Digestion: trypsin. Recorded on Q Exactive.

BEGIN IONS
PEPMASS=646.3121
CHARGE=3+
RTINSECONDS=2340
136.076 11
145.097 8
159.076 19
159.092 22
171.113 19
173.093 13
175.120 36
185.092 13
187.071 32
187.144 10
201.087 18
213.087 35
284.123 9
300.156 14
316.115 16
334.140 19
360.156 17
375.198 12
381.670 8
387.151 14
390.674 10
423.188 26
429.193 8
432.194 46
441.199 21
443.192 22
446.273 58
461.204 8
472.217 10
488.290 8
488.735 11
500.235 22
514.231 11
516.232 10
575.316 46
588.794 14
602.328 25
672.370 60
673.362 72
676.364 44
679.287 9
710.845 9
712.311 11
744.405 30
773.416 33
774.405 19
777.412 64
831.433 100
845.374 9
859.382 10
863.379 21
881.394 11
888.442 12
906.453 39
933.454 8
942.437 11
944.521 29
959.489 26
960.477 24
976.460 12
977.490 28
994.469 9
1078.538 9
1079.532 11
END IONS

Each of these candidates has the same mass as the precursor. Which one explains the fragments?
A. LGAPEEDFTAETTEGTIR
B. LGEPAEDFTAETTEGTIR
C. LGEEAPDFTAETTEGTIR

Option C, LGEEAPDFTAETTEGTIR.

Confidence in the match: high, 99%
Assigned peaks: 175.120 = y1 | 446.273 = y4 | 575.316 = y5 | 676.364 = y6 | 777.412 = y7 | 906.453 = y8 | 977.490 = y9 | 1078.538 = y10 | 171.113 = b2 | 300.156 = b3 | 429.193 = b4 | 500.235 = b5 | 712.311 = b7 | 859.382 = b8 | 888.442 = y8-H2O | 959.489 = y9-H2O | 284.123 = internal APD | 316.115 = internal GEE | 360.156 = internal PDF | 387.151 = internal GEEA | 461.204 = internal PDFT | 1079.532 = y10 isotope